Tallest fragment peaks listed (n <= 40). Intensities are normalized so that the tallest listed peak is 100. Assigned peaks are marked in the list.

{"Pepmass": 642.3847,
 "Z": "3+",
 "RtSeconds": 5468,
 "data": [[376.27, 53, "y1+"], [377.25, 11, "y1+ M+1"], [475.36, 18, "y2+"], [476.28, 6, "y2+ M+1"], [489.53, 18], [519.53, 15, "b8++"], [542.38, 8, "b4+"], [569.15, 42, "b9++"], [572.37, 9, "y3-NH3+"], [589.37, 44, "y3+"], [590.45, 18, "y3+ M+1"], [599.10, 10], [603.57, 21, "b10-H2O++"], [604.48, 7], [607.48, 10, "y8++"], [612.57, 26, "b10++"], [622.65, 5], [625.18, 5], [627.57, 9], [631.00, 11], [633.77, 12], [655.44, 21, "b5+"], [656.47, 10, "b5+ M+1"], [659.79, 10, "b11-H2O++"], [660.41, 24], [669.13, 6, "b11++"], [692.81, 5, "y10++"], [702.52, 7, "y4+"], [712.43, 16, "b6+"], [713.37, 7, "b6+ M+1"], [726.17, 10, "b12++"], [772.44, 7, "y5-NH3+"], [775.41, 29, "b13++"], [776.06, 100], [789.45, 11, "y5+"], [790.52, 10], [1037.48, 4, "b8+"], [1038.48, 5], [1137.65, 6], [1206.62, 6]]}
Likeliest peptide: [TMT6plex]-IAGAIGPC[Nethylmaleimide]VSLNVK[TMT6plex] - 99%
Elemental formula: C81[13C]8H151N19[15N]2O23S
Calculated monoisotopic mass: 1924.1221 Da
Error: +5.3 ppm
Intensity explained: 65%
Protein match: Protein transport protein Sec23B (Sec23b, Q9D662)
Position in protein: 418-431
Organism: Mus musculus
Order taken from the database: I1-A4, P7-C8

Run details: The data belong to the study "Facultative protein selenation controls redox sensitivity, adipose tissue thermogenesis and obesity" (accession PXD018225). Sample from Mus musculus. Proteins were cut into peptides with trypsin. The fragmentation method was CID, and the measurements were made on LTQ Orbitrap Velos. MS2 resolution: low (0.5 m/z tolerance).